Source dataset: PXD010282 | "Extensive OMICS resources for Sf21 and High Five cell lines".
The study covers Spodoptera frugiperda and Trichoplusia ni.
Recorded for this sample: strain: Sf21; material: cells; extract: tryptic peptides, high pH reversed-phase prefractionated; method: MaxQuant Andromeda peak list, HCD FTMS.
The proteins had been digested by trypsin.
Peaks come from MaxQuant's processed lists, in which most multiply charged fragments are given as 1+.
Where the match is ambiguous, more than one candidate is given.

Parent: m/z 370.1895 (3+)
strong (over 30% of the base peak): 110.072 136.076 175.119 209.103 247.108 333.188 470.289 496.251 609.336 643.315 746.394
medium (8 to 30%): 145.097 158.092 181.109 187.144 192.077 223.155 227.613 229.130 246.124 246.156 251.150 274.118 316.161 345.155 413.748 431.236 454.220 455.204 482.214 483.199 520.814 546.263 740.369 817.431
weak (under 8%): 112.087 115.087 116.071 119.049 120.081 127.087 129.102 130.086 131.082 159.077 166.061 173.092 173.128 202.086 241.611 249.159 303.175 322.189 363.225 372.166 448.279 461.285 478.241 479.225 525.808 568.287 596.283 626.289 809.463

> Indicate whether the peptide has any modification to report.
No modifications to list.

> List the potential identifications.
QYAHIYSAR
Confidence in the match: 99%

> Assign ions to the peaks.
110.07,imm. H
112.09,imm. R-NH3
131.08,SA-CO internal
136.08,imm. Y
158.09,y1-NH3
159.08,SA internal
175.12,y1
181.11,AH-CO internal
209.10,AH internal
223.16,HI-CO internal
229.13,y2-NH3
241.61,b4-H2O^2
246.16,y2
251.15,HI internal
274.12,b2-H2O
316.16,y3-NH3
322.19,AHI internal
333.19,y3
345.16,b3-H2O
372.17,YAH internal
478.24,y4-H2O
479.23,y4-NH3
482.21,b4-H2O
483.20,b4-NH3
496.25,y4
596.28,b5-NH3
609.34,y5
746.39,y6
817.43,y7

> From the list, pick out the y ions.
y1, y2, y3, y4, y5, y6 and y7.